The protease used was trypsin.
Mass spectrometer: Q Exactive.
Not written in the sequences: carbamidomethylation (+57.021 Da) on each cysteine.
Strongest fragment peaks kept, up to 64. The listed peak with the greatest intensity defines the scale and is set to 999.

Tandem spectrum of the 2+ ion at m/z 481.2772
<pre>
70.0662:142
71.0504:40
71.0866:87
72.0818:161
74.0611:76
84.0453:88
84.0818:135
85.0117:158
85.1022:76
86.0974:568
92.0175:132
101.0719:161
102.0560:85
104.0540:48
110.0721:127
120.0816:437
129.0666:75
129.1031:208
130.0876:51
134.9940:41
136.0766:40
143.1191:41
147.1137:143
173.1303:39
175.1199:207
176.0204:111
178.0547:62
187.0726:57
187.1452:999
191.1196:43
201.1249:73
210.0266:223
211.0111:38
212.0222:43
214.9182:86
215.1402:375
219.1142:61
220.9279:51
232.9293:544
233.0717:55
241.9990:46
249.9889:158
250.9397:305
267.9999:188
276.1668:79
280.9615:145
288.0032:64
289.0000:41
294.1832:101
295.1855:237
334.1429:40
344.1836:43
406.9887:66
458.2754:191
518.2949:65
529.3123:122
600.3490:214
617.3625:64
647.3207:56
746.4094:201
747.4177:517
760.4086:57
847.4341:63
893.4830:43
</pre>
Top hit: TLFAAPVSR, probability 99%
Molecular formula: C44H72N12O12
Monoisotopic mass: 960.5393 Da
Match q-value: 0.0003
Neutral mass: 960.540 Da
Assigned peaks: 70.0662 (immonium P), 72.0818 (immonium V), 74.0611 (a1+), 86.0974 (immonium L/I), 120.0816 (immonium F), 175.1199 (y1+), 187.1452 (a2+), 191.1196 (FA-CO internal), 215.1402 (b2+), 219.1142 (FA internal), 458.2754 (y4+), 529.3123 (y5+), 600.3490 (y6+), 747.4177 (y7+)
Likely co-fragmented peptide: TLEVLETR, charge 2, m/z 480.77; its peaks: 276.1668 (y2+), 344.1836 (b3+), 518.2949 (y4+), 617.3625 (y5+), 746.4094 (y6+)